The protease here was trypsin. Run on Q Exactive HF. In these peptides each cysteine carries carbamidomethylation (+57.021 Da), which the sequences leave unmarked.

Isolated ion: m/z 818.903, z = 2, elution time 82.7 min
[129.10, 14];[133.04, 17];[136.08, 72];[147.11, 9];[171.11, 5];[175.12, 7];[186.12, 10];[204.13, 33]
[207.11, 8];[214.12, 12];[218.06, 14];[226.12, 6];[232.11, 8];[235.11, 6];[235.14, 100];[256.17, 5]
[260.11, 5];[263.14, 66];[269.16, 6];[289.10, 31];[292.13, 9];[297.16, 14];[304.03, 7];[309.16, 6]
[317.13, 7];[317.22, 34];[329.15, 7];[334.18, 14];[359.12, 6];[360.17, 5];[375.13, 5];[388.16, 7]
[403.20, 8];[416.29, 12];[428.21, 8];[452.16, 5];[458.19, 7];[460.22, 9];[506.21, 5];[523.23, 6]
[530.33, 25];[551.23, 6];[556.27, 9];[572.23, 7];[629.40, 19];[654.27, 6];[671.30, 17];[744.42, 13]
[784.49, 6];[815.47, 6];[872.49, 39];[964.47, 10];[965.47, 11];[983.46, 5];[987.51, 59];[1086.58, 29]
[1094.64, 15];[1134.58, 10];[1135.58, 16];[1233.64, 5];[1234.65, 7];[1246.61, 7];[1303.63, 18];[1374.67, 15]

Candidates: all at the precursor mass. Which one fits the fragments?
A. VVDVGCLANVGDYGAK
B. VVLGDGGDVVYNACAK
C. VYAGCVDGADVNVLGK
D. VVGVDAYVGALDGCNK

Choice C (VYAGCVDGADVNVLGK). The matched b and y ions number 1 for A, 1 for B, 17 for C and 2 for D.

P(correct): 0.99
Fragment annotation: 235.14 a2; 136.08 immonium Y; 263.14 b2; 987.51 y10; 872.49 y9; 317.22 y3; 204.13 y2; 289.10 int. AGC; 1086.58 y11; 530.33 y5; 629.40 y6; 1303.63 y13; 133.04 immonium C(cam); 1374.67 y14; 129.10 y1-H2O; 218.06 int. GC; 334.18 b3; 744.42 y7; 214.12 int. VN; 416.29 y4; 186.12 y2-H2O; 292.13 int. YAG; 147.11 y1; 232.11 int. CV-CO; 428.21 int. DVNV; 207.11 int. YA-CO; 1246.61 y12; 317.13 int. GCV; 329.15 int. DVN; 388.16 int. AGCV; 523.23 a5; 551.23 b5; 359.12 int. DGAD; 235.11 int. YA; 815.47 y8; 452.16 int. YAGC; 260.11 int. CV; 375.13 int. CVD; 171.11 int. LG